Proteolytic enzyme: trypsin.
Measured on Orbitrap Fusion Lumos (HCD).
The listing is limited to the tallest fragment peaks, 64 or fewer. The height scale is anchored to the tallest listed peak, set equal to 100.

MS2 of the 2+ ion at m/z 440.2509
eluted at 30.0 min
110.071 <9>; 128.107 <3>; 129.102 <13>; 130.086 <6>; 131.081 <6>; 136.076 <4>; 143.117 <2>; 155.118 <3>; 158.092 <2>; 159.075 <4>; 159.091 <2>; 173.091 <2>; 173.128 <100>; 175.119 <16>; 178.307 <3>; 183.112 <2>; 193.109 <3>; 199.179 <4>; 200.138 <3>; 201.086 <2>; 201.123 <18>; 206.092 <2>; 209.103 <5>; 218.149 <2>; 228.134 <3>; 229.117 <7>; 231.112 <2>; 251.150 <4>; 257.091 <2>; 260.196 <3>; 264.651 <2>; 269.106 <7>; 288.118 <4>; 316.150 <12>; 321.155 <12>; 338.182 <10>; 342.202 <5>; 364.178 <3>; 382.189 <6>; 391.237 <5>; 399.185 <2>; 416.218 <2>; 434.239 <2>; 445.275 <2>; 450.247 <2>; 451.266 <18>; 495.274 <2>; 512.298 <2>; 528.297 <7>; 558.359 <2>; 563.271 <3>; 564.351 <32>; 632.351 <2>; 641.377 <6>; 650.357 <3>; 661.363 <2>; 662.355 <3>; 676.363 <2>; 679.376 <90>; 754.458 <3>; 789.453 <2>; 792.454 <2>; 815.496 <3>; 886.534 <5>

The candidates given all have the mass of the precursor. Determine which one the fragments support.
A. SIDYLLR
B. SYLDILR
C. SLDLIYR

It's C: SLDLIYR. Count the b and y ions that match: 6 for A, 2 for B and 8 for C.

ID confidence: secure
Fragment annotation:
- a(2), 173.128
- y(5), 679.376
- y(4), 564.351
- b(2), 201.123
- y(3), 451.266
- y(1), 175.119
- y(2)-NH3, 321.155
- b(3), 316.150
- y(2), 338.182
- int(LD), 229.117
- int(LDL), 342.202
- immonium Y, 136.076
- y(5)-NH3, 662.355
- y(6), 792.454
- y(1)-NH3, 158.092
- b(2)-H2O, 183.112
- y(3)-NH3, 434.239
- y(5)-H2O, 661.363